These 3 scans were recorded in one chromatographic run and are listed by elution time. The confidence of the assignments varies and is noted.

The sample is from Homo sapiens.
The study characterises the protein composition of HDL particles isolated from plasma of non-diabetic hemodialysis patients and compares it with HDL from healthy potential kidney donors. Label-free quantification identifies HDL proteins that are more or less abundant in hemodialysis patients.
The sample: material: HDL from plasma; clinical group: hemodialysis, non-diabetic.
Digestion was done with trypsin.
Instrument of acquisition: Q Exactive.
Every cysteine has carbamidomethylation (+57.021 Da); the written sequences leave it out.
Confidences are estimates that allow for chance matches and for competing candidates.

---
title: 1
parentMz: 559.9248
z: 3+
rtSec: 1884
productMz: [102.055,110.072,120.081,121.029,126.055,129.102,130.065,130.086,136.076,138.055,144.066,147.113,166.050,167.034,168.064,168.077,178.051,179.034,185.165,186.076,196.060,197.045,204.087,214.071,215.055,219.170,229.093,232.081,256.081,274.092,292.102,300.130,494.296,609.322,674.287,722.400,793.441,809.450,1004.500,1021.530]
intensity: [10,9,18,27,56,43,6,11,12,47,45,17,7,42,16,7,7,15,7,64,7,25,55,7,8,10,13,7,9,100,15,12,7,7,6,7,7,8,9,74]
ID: NNALDFVT[Glycan:O-HexNAc1Hex1NeuAc1]K
Assignment confidence: fairly high, 90%
Theoretical neutral mass: 1676.7516 Da; Precursor error: +0.6 ppm; Share of listed intensity explained: 65%; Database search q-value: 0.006; Measured neutral mass: 1676.753 Da
Interpreted peaks: y1 (147.113); y4 (494.296); y5 (609.322); y6 (722.400); y7 (793.441); b2 (229.093); b3 (300.130); y1-H2O (129.102); y1-NH3 (130.086); oxonium HexNAc fragment (138.055); oxonium HexNAc fragment (144.066); oxonium HexNAc-2H2O (168.064); oxonium HexNAc-H2O (186.076); oxonium HexNAc (204.087); oxonium NeuAc-H2O (274.092); oxonium NeuAc (292.102); Y0 (1021.530); imm F (120.081)

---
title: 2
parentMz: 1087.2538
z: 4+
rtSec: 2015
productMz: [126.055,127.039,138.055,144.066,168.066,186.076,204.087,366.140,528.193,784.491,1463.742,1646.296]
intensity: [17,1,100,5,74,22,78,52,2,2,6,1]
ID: no confident match
Measured neutral mass: 4344.986 Da

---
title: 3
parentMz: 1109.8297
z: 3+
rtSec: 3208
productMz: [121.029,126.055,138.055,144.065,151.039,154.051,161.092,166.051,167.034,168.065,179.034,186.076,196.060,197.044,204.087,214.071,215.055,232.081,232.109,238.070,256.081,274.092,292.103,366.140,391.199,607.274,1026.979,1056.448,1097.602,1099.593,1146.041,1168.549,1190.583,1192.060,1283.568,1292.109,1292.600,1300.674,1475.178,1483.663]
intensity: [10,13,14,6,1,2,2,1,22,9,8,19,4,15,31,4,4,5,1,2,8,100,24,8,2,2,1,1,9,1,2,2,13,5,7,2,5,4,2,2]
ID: unknown
Measured neutral mass: 3326.467 Da